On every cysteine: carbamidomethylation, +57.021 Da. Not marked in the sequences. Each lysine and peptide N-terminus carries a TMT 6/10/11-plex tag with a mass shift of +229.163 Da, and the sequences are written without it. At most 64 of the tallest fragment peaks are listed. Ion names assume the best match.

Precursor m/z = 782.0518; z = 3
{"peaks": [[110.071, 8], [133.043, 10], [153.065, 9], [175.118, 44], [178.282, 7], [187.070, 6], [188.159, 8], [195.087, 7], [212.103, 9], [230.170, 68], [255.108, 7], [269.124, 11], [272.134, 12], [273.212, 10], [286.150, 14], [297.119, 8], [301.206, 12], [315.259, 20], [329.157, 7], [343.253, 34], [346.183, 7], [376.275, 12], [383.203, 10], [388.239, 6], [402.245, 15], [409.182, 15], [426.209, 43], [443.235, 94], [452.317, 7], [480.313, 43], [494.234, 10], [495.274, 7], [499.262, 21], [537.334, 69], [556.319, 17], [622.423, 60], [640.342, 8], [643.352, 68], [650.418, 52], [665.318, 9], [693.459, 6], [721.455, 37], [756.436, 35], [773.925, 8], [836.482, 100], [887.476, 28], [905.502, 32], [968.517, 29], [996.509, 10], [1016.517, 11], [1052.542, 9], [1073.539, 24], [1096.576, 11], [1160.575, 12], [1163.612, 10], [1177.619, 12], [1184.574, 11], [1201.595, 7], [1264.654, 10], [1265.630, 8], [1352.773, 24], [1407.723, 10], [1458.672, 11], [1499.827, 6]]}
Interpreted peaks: 110.071 imm H | 133.043 imm C(cam) | 175.118 y1 | 187.070 internal-AD | 195.087 internal-HG | 230.170 cleaved tag | 269.124 internal-PGN | 272.134 y2-NH3 | 315.259 a1 | 329.157 y3-NH3 | 343.253 b1 | 346.183 y3 | 426.209 y4-NH3 | 443.235 y4 | 452.317 a2 | 480.313 b2 | 537.334 b3 | 556.319 y5 | 622.423 a4 | 643.352 y6 | 650.418 b4 | 693.459 a5 | 721.455 b5 | 756.436 y7 | 836.482 b6 | 887.476 y8 | 968.517 a7 | 996.509 b7 | 1016.517 y9 | 1073.539 y10 | 1184.574 y11-NH3 | 1201.595 y11
ID: IHGLADCM(+15.99)QGEMISLPGNR (0.99)
PTMs: oxidation on M8
Formula: C94[13C]4H163N28[15N]O31S3
Monoisotopic mass: 2343.1336 Da
Error: -0.0 ppm
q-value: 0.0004
Stretches of unproven order: G17-N18

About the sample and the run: Enzyme: trypsin. Instrument | Orbitrap Fusion Lumos.